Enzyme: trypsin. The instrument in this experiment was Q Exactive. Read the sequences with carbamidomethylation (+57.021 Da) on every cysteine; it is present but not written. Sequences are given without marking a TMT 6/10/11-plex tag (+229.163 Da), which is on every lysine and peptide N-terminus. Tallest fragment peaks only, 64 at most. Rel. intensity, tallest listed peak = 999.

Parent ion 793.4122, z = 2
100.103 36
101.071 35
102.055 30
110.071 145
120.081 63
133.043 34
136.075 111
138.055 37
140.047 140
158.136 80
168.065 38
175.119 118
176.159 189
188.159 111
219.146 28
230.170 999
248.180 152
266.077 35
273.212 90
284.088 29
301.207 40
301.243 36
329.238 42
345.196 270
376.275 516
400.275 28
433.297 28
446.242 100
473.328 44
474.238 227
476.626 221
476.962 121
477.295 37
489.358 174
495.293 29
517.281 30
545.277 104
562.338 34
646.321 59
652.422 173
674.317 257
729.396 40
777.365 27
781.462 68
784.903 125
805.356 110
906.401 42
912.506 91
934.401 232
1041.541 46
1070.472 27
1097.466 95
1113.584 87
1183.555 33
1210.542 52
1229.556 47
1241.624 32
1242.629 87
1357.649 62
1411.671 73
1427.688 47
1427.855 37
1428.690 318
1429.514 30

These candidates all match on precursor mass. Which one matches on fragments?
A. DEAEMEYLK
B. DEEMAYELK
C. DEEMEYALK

Answer: A (DEAEMEYLK). The b and y ions that match come to 15 for A, 9 for B and 7 for C.

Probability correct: 0.99
Assignments:
376.28  y1
489.36  y2
652.42  y3
781.46  y4
912.51  y5
1041.54  y6
1241.62  y8
345.20  b1
474.24  b2
545.28  b3
674.32  b4
805.36  b5
934.40  b6
1097.47  b7
1210.54  b8
446.24  a2
517.28  a3
646.32  a4
777.37  a5
906.40  a6
784.90  p-NH3²⁺
102.06  imm. E
136.08  imm. Y
230.17  intact tag